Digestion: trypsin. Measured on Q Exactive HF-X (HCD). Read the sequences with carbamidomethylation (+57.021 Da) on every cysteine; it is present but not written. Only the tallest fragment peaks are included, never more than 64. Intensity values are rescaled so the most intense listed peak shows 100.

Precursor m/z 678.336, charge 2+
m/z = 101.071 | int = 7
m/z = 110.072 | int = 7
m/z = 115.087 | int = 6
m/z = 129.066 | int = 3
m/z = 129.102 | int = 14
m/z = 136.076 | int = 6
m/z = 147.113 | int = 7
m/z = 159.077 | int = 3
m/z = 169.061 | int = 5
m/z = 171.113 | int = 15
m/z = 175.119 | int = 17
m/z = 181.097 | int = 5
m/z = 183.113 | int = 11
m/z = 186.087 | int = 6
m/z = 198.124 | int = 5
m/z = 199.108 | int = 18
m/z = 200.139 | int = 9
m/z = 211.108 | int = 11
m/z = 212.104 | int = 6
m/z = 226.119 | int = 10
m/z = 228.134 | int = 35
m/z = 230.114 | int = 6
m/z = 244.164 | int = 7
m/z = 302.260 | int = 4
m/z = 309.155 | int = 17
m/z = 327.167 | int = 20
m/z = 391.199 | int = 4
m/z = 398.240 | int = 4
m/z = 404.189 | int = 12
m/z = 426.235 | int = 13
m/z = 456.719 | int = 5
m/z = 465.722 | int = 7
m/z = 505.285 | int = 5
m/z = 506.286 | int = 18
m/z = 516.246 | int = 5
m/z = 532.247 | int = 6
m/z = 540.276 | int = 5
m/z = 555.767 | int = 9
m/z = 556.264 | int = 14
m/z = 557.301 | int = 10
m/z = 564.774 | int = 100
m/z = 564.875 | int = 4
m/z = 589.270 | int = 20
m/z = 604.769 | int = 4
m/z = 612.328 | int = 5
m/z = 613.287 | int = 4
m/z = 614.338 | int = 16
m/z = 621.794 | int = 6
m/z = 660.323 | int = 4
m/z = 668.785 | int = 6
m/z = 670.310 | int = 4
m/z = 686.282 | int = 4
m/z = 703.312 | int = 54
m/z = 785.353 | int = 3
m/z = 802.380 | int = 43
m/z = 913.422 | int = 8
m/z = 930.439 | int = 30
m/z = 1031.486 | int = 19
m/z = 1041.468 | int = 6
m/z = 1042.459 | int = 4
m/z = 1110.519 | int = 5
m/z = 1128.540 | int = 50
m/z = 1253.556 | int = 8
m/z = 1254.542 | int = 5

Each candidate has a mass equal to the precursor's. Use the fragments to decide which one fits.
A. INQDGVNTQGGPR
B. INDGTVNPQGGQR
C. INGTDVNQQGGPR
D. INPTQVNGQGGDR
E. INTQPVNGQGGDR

INPTQVNGQGGDR (D). Ion matches (b and y): 5 for A, 5 for B, 5 for C, 15 for D and 10 for E.

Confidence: 0.99
Labelled peaks: 101.071 immonium Q, 171.113 int(PT-CO), 175.119 y1, 181.097 int(PT-H2O), 186.087 int(GQ), 199.108 int(PT), 200.139 a2, 211.108 b2-NH3, 212.104 int(NP), 228.134 b2, 230.114 int(TQ), 309.155 int(PTQ-H2O), 327.167 int(PTQ), 398.240 a4, 404.189 y4, 426.235 b4, 456.719 y9-H2O++, 465.722 y9++, 516.246 y10++, 532.247 y5, 540.276 int(PTQVN), 555.767 y11-H2O++, 556.264 y11-NH3++, 564.774 y11++, 589.270 y6, 613.287 y12-NH3++, 621.794 y12++, 686.282 y7-NH3, 703.312 y7, 785.353 y8-NH3, 802.380 y8, 930.439 y9, 1031.486 y10, 1110.519 y11-H2O, 1128.540 y11